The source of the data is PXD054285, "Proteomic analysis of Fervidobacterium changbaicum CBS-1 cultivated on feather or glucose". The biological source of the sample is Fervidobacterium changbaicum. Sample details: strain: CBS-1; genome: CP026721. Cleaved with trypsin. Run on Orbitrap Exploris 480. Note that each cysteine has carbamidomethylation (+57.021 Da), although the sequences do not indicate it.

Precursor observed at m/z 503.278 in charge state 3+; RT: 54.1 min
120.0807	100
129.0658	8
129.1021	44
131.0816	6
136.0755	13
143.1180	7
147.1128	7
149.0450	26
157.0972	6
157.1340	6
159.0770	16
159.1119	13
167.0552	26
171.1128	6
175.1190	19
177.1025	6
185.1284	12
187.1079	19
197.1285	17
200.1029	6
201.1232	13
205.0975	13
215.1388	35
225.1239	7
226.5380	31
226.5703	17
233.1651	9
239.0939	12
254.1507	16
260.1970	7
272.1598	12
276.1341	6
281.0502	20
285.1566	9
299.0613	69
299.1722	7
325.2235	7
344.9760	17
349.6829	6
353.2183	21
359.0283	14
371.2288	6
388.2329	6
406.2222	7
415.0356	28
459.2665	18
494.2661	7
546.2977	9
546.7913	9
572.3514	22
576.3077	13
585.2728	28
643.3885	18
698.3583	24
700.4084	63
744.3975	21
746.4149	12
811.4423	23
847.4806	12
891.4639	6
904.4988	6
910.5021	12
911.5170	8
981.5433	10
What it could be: {"EIGVQAVIIGHSER": "fairly high"}
Mods: none; Monoisotopic mass: 1506.8154 Da; Matched intensity: 19%; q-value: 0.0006; Protein: Triosephosphate isomerase (tpiA, A0ABX5QTV0); Taxon: Fervidobacterium changbaicum; Measured neutral mass: 1506.812 Da
Interpreted peaks:
a(2)	215.1388
y(5)	585.2728
y(6)	698.3583
y(7)	811.4423
y(1)	175.1190
a(3)	272.1598
y(8)	910.5021
y(9)	981.5433
y(10)-NH3++	546.7913
y(10)-H2O++	546.2977
y(7)++	406.2222
b(2)-H2O	225.1239
y(6)++	349.6829